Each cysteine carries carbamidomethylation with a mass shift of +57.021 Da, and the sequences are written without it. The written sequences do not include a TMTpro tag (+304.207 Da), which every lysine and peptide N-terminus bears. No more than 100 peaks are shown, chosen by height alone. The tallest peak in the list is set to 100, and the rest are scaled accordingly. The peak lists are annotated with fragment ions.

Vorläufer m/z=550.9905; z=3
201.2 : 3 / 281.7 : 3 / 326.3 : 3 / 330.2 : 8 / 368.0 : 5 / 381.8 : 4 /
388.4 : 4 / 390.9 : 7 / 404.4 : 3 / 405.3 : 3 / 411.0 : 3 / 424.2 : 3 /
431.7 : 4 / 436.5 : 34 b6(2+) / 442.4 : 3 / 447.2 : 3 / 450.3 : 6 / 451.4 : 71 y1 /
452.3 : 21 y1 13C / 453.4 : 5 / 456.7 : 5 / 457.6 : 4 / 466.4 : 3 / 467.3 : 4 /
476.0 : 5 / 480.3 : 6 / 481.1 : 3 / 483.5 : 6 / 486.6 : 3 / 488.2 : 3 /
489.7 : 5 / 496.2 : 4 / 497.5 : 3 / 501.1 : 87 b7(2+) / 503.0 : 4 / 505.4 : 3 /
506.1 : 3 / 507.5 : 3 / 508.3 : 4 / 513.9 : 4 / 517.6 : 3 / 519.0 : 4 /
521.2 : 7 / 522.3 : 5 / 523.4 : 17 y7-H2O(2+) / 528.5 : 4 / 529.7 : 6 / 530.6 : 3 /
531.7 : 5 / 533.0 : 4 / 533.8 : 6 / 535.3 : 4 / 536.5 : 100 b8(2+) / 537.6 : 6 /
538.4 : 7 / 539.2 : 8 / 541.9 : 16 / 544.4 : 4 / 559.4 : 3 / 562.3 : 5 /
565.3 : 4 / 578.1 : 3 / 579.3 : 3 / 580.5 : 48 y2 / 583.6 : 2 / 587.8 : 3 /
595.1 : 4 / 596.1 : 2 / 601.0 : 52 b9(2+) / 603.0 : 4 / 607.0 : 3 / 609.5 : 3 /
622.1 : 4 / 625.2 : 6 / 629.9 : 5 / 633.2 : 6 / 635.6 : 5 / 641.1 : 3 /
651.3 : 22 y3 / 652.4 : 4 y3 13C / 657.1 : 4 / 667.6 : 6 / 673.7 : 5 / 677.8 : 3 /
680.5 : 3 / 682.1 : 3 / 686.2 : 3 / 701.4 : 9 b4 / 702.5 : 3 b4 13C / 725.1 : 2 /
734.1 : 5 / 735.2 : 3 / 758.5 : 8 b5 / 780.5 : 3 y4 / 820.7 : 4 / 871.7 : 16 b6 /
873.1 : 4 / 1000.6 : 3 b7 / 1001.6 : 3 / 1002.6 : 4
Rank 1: ADPLGLEAEK
Chance of being right: 0.99
Modified residues: only the fixed ones | Elemental formula: C61[13C]14H125N13[15N]4O23 | Monoisotopic mass: 1649.9485 Da | Precursor mass error: +0.7 ppm | Matched intensity: 59% | Backbone bonds with an ion: 6 of 9 | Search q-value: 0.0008 | Taxon: Mus musculus | Precursor neutral mass: 1649.950 Da | Order not fixed by the main ion series: A1-L4

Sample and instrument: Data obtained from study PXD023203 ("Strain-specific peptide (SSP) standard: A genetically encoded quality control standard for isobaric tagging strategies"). Species: Mus musculus. Recorded for this sample: material: liver; mixed channels: liver from 8 mouse strains (129S1/SvImJ, A/J, C57BL/6J, CAST/EiJ, NOD/ShiLtJ, NZO/HlLtJ, PWK/PhJ, WSB/EiJ). Proteolysis was carried out with trypsin. The fragmentation method was CID, and the measurements were made on Orbitrap Eclipse. Fragments were measured at unit resolution, so match them within 0.5 m/z.